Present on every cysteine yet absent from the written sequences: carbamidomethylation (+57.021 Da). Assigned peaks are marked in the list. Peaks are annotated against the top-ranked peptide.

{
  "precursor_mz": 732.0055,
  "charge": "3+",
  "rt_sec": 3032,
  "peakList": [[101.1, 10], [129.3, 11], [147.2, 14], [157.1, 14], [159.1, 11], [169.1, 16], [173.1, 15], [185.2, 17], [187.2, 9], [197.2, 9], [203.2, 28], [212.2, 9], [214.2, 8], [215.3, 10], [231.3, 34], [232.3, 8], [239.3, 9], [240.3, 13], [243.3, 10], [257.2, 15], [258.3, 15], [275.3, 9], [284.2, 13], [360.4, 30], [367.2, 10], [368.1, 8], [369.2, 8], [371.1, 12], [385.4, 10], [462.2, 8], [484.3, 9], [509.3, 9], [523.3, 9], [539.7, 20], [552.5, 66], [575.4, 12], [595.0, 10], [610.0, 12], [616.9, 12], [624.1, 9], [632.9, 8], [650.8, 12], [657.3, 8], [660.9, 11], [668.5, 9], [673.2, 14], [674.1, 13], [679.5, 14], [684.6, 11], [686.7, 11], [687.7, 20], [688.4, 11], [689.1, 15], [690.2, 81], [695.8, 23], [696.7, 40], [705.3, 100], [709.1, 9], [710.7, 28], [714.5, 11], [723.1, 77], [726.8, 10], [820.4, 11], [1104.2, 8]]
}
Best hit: none found
Observed mass: 2192.995 Da

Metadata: Organism: Mus musculus. The study profiles the retinal proteome of three inherited retinal degeneration mouse models (rd10, RhoP23H/WT and Rpe65 knockout) against age- and sex-matched wild-type mice to find shared disease pathways and drug targets in retinitis pigmentosa. Cohorts were raised at two institutions and measured in three facilities with data-dependent or data-independent acquisition. The runs here are P23H heterozygous retinas from one data-dependent acquisition cohort. Conditions of this sample: material: retina; genotype: RhoP23H/WT heterozygous; health: retinitis pigmentosa model (autosomal dominant). The peptides result from digestion with trypsin. Mass spectrometer Orbitrap Fusion Lumos, fragmentation HCD. Fragment m/z values are accurate only to about 0.5.